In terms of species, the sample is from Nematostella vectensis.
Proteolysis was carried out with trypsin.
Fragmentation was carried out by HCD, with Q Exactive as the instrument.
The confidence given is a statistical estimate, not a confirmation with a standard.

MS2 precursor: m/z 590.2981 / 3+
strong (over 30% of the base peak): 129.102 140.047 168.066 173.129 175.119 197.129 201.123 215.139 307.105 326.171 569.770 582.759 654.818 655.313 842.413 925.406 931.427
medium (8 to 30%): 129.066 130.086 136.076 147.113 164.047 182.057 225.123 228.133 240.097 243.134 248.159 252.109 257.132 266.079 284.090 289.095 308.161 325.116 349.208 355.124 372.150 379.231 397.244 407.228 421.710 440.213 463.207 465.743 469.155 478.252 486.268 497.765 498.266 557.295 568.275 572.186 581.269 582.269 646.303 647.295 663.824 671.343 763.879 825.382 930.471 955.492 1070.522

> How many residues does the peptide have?
Residue count: 16.

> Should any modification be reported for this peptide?
No, nothing to report.

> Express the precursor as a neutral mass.
1767.872 Da, where the mass equals 3 times (m/z − 1.00728).

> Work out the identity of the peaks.
129.102 [y1-H2O]; 130.086 [y1-NH3]; 147.113 [y1]; 215.139 [a2]; 225.123 [b2-H2O]; 243.134 [b2]; 248.159 [y2]; 326.171 [b3-H2O]; 349.208 [y3]; 372.150 [internal-QQD]; 421.710 [y8^2]; 478.252 [y9^2]; 486.268 [y4]; 557.295 [y5]; 654.818 [y12-H2O^2]; 655.313 [y12-NH3^2]; 663.824 [y12^2]; 671.343 [y6]; 763.879 [y14^2]; 825.382 [y8-NH3]; 842.413 [y8]; 955.492 [y9]; 1070.522 [y10]

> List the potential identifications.
EITVQQDIGNNAHTTK
Match confidence: 99%
Runners-up: nothing close

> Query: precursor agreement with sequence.
Error -1.5 ppm vs. calculated m/z 590.2990.

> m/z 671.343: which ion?
m/z 671.343 = y6; the last 6 residues (NAHTTK), charge 1+.